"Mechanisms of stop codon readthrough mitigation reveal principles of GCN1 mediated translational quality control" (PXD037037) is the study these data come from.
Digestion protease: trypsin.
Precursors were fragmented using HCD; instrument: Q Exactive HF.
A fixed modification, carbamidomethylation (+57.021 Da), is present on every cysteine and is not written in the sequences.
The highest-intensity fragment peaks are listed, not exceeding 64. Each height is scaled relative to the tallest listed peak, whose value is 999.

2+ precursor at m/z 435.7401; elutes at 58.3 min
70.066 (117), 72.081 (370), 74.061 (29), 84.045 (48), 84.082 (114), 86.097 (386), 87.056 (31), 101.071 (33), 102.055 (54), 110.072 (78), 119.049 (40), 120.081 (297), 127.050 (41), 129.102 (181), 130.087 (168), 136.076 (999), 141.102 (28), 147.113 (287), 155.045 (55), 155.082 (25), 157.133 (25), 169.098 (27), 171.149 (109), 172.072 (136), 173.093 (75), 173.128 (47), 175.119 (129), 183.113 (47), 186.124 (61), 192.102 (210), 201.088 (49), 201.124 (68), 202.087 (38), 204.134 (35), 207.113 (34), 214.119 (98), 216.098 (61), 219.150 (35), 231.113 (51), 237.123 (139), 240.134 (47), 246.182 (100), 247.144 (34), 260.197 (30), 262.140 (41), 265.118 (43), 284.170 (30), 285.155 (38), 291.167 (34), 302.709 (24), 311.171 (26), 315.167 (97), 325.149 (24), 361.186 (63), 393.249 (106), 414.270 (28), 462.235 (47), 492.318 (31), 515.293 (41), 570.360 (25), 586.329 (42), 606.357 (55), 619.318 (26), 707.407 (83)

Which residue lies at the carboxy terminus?
Residue: lysine (K).

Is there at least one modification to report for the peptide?
Modifications to report: none.

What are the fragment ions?
y1 +K = 147.113; y2 +V = 246.182; y3 +F = 393.249; y4 +V = 492.318; y5 +N = 606.357; y6 +T = 707.407; b2 +YT = 265.118; y1-H2O = 129.102; y1-NH3 = 130.087; a2 = 237.123; int. NV-CO = 186.124; int. NV = 214.119; int. TN = 216.098; int. VF-CO = 219.150; int. VF = 247.144; int. TNV = 315.167; int. NVF = 361.186; int. TNVF = 462.235; imm V = 72.081; imm T = 74.061; imm K-NH3 = 84.082; imm N = 87.056; imm F = 120.081; imm Y = 136.076

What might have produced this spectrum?
YTNVFVK (99%)